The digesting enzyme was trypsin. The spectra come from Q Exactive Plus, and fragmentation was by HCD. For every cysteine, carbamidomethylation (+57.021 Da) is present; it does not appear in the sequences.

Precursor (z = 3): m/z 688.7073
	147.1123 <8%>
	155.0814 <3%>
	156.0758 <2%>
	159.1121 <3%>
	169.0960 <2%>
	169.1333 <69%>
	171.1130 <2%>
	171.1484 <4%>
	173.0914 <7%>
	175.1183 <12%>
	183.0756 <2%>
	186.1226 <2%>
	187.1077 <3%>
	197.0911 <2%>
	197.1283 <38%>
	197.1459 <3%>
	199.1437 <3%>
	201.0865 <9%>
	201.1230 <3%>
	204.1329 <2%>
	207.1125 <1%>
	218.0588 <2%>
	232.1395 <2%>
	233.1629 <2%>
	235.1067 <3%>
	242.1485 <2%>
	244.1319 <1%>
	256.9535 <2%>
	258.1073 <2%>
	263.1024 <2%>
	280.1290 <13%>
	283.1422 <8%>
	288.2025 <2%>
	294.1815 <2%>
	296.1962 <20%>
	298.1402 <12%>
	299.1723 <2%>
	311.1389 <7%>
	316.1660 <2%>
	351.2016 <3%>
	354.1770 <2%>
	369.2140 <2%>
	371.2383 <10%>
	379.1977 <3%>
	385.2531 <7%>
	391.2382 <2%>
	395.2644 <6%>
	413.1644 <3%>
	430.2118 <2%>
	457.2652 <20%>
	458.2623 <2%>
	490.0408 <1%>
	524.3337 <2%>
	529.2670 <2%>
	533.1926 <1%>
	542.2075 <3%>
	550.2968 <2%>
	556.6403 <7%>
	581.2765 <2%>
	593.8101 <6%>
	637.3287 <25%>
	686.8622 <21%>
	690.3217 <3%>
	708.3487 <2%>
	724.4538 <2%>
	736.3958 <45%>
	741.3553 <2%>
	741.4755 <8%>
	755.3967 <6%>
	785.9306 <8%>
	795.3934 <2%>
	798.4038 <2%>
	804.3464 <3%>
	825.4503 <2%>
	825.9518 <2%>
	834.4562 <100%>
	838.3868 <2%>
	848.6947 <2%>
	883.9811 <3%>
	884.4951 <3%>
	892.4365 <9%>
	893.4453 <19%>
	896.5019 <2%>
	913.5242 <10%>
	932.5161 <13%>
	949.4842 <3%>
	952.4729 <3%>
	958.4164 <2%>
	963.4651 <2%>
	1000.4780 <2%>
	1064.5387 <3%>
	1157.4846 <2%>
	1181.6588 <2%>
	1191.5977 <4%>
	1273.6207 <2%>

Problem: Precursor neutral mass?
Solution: 2063.100 Da, which is the difference m/z − 1.00728 multiplied by 3.

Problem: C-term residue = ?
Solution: Residue: arginine (R).

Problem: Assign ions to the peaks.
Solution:
175.1183: y1
288.2025: y2
385.2531: y3
741.4755: y6
371.2383: y6(2+)
913.5242: y8
457.2652: y8(2+)
550.2968: y10(2+)
593.8101: y11(2+)
637.3287: y12(2+)
686.8622: y13(2+)
736.3958: y14(2+)
785.9306: y15(2+)
834.4562: y16(2+)
883.9811: y17(2+)
932.5161: y18(2+)
201.0865: b2
298.1402: b3
524.3337: y4-NH3
724.4538: y6-NH3
896.5019: y8-NH3
825.4503: y16-H2O(2+)
825.9518: y16-NH3(2+)
183.0756: b2-H2O
280.1290: b3-H2O
379.1977: b4-H2O
173.0914: a2
159.1121: VS-CO internal
169.0960: AP internal
169.1333: PV-CO internal
171.1484: VV-CO internal
187.1077: VS internal
197.1283: PV internal
199.1437: VV internal
201.1230: TV internal
294.1815: PVP internal
296.1962: VPV internal
395.2644: VPVV internal

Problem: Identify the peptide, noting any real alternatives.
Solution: EAPVPVVVSSADGDTVRPLR, 99%